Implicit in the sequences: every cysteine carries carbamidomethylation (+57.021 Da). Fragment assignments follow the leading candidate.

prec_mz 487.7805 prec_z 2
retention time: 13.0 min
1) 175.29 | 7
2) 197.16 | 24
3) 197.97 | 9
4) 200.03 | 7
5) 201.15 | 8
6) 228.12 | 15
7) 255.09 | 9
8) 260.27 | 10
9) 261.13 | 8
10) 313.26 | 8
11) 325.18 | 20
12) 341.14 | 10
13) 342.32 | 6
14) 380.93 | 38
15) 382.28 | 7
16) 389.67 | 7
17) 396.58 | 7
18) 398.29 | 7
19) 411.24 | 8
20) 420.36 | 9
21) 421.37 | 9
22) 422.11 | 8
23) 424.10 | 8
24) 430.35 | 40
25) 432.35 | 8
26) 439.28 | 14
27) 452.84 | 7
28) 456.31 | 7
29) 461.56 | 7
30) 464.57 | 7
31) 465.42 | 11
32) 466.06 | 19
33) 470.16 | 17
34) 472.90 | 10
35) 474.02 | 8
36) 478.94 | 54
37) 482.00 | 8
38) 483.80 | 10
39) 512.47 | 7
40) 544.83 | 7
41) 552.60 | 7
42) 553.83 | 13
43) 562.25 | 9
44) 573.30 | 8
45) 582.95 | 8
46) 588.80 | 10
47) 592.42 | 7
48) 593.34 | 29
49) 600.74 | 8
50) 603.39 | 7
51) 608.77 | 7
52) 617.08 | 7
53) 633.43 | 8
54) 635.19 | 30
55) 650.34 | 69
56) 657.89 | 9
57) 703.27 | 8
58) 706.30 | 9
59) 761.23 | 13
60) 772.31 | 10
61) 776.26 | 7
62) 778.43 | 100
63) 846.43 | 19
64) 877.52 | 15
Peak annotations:
197.16 → b2
325.18 → b3
382.28 → b4
389.67 → y7(2+)
439.28 → y8(2+)
478.94 → prec-H2O(2+)
592.42 → b6
593.34 → y5
650.34 → y6
778.43 → y7
877.52 → y8
Peptide: PVQGPLAHR
How sure: high, 99%
Could also be: -
PTMs: none
Chemical formula: C43H71N15O11
Precursor mass error: +0.7 ppm
Matched intensity: 38%
Bonds covered: 5 of 8
Protein: von Willebrand factor A domain-containing protein 5A (Vwa5a, Q99KC8)
Protein positions: 598-606
Measured neutral mass: 973.546 Da

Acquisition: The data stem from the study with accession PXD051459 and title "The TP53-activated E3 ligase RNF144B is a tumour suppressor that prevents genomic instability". Sample origin: Mus musculus. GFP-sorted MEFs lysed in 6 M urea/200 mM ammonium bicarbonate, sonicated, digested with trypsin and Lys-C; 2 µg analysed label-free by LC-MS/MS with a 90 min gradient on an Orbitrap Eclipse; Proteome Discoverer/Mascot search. Recorded for this sample: material: oncogene-expressing (E1A, HRas G12V) mouse embryonic fibroblasts; genotype: control shRNA (Renilla); medium: DMEM with 10% FBS. Digestion protease: trypsin. Peptides were fragmented with HCD and the spectra were recorded on Orbitrap Eclipse. MS2 resolution: low (0.5 m/z tolerance).